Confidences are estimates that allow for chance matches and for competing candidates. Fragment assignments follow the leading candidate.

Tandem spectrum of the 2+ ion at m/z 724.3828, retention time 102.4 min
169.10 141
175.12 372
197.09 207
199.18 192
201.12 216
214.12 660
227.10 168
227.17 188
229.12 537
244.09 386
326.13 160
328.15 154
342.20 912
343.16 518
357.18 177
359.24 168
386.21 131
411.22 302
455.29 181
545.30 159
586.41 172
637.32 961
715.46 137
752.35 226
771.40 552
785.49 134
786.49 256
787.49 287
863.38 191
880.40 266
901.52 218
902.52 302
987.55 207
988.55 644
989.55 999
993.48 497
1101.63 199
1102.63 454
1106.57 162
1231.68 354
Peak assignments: 201.12 = a2, 229.12 = b2, 328.15 = int. PET, 342.20 = b3, 357.18 = int. LQD, 411.22 = y3, 455.29 = b4, 637.32 = y5, 752.35 = y6, 863.38 = y7-NH3, 880.40 = y7, 993.48 = y8, 1106.57 = y9
Best hit: LDLLLQDPETYK
Assignment confidence: 0.90
Elemental formula: C66H106N14O22; Precursor mass error: -6.6 ppm; Bonds covered: 7 of 11; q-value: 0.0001; Protein match: DUF5655 domain-containing protein (SPO1925, Q5LS46); Position in protein: 54-65; Organism: Ruegeria pomeroyi; Stretches of unproven order: L1-D2, P8-E9, T10-K12

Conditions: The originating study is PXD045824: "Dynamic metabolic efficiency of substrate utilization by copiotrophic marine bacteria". The study covers Alteromonas macleodii and Ruegeria pomeroyi DSS-3. Sample conditions: strain: DSS-3; material: cells; medium: acetate. Peptides were generated by digestion with trypsin. Data acquired on Orbitrap Fusion.